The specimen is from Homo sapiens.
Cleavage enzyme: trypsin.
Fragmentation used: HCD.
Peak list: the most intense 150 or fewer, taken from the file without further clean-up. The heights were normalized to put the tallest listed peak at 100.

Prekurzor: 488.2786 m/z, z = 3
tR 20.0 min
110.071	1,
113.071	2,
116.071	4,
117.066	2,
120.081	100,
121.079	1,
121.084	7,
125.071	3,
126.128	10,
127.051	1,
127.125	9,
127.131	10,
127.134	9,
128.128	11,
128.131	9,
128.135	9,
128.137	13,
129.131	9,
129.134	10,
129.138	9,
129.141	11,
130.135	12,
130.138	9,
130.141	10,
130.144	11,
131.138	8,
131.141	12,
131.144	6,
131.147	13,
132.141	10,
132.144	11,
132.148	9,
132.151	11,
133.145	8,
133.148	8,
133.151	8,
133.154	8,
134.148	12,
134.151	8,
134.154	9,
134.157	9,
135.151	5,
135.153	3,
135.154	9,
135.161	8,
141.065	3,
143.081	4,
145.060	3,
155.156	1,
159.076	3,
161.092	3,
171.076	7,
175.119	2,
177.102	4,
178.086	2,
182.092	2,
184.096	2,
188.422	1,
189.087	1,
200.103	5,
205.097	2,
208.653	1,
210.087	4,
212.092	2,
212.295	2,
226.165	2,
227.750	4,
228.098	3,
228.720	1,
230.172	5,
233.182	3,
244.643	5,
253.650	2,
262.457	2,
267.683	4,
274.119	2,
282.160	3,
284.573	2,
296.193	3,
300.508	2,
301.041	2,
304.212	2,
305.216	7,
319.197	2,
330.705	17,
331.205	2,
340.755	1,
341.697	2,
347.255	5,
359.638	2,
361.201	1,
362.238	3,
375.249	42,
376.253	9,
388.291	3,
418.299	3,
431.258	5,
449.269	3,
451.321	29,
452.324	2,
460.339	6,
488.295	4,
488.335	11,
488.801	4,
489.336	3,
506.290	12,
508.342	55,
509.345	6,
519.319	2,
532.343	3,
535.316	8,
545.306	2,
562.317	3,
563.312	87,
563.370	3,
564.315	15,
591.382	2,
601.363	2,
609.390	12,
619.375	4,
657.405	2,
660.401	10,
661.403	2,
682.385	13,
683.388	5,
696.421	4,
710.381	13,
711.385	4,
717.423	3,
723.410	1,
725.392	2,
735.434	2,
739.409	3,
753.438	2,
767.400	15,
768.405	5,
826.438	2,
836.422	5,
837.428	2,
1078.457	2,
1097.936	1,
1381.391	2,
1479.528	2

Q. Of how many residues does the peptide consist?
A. Residues: 10.

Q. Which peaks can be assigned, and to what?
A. y1 = 451.321; y1 2+ = 226.165; y2 = 508.342; y3 = 609.390; y4 = 696.421; y5 = 753.438; b1 = 362.238; b2 = 449.269; b3 = 506.290; b4 = 563.312; b5 = 710.381; b6 = 767.400; y3-H2O = 591.382; y3-H2O 2+ = 296.193; y5-H2O = 735.434; b2-H2O = 431.258; b4-H2O = 545.306; b7-H2O = 836.422; a4 = 535.316; a5 = 682.385; a6 = 739.409; int SG-CO = 117.066; int SG-H2O = 127.051; int TG-H2O = 141.065; int SG = 145.060; int TG = 159.076; int ST-CO = 161.092; int ST-H2O = 171.076; int GF-CO = 177.102; int ST = 189.087; int GF = 205.097; imm. F = 120.081; whole tag = 305.216; tag reporter = 126.128; tag reporter = 127.125; tag reporter = 127.131; tag reporter = 127.134; tag reporter = 128.128; tag reporter = 128.131; tag reporter = 128.135; tag reporter = 128.137; tag reporter = 129.131; tag reporter = 129.134; tag reporter = 129.138; tag reporter = 129.141; tag reporter = 130.135; tag reporter = 130.138; tag reporter = 130.141; tag reporter = 130.144; tag reporter = 131.138; tag reporter = 131.141; tag reporter = 131.144; tag reporter = 131.147; tag reporter = 132.141; tag reporter = 132.144; tag reporter = 132.148; tag reporter = 132.151; tag reporter = 133.145; tag reporter = 133.148; tag reporter = 133.151; tag reporter = 133.154; tag reporter = 134.148; tag reporter = 134.151; tag reporter = 134.154; tag reporter = 134.157; tag reporter = 135.151; tag reporter = 135.153; tag reporter = 135.154; tag reporter = 135.161; imm. F iso1 = 121.084; y1 iso1 = 452.324; y2 iso1 = 509.345; b4 iso1 = 564.315; a5 iso1 = 683.388; b5 iso1 = 711.385; b6 iso1 = 768.405; b7-H2O iso1 = 837.428

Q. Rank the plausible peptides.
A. [+304.2071]-GSGGFGSTGK[+304.2071] [99%]

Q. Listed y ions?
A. y1, y2, y3, y4 and y5.